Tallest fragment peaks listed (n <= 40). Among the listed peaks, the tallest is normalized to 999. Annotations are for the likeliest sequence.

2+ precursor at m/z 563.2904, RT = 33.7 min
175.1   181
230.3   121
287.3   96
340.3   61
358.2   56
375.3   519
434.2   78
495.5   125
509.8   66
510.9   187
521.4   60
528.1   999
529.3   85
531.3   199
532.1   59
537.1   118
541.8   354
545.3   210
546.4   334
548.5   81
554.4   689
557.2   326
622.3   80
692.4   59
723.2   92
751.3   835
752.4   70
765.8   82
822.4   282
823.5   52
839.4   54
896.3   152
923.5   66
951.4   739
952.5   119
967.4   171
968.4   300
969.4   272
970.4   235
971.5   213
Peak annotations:
ion	m/z
y1+	175.1
y3+	375.3
y6+	692.4
y7+	839.4
b1+	287.3
b2+	434.2
b3+	521.4
b4+	622.3
b5+	751.3
b6+	822.4
b7+	951.4
y3-NH3+	358.2
a7+	923.5
precursor-H2O++	554.4
b5+ 13C	752.4
b6+ 13C	823.5
b7+ 13C	952.5
Matches:
1) [TMT6plex]-GFSTEAER, probability 0.99
Elemental formula: C45[13C]4H77N12[15N]O17
Explained intensity: 45%
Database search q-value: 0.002
Precursor neutral mass: 1124.566 Da
Order taken from the database: none

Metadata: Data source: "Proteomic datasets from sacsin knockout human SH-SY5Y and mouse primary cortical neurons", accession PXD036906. The sample was prepared from Mus musculus. Peptides were generated by digestion with trypsin. Fragmentation | CID. Low-resolution MS/MS; allow 0.5 m/z on fragment masses.